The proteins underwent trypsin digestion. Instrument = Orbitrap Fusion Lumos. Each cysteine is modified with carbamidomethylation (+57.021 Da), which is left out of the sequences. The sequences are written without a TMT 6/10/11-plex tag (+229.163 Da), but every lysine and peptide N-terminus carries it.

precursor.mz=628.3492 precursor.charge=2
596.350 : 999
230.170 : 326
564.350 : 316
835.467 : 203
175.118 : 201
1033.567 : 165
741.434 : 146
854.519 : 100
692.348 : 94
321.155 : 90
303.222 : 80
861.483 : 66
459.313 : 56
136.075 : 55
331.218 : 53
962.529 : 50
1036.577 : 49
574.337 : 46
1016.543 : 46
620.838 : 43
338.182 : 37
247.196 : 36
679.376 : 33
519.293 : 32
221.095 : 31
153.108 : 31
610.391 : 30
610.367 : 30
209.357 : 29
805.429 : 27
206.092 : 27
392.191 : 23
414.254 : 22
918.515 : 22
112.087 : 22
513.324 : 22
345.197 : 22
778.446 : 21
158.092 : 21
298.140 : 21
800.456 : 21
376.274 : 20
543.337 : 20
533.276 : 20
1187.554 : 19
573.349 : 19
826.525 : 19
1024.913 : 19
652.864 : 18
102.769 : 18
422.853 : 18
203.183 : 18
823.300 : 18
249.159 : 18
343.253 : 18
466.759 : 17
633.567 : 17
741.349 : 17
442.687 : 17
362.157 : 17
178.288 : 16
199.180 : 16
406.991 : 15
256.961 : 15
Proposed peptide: TM(+15.99)VDILYR
Confidence: high, 99%
Molecular formula: C53[13C]4H95N12[15N]O16S
Precursor error: -0.5 ppm
Intensity explained: 66%
Cleavages seen: 7 of 7
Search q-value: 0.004
Order not shown by the fragments: none
Labelled peaks: 112.087 -> immonium R-NH3, 136.075 -> immonium Y, 158.092 -> y1-NH3, 175.118 -> y1, 230.170 -> whole tag, 303.222 -> a1, 321.155 -> y2-NH3, 331.218 -> b1, 338.182 -> y2, 414.254 -> b2-CH4SO, 513.324 -> b3-CH4SO, 564.350 -> y4, 596.350 -> precursor-CH4SO^2, 679.376 -> y5, 692.348 -> b4, 741.434 -> b5-CH4SO, 778.446 -> y6, 805.429 -> b5, 854.519 -> b6-CH4SO, 861.483 -> y7-CH4SO, 918.515 -> b6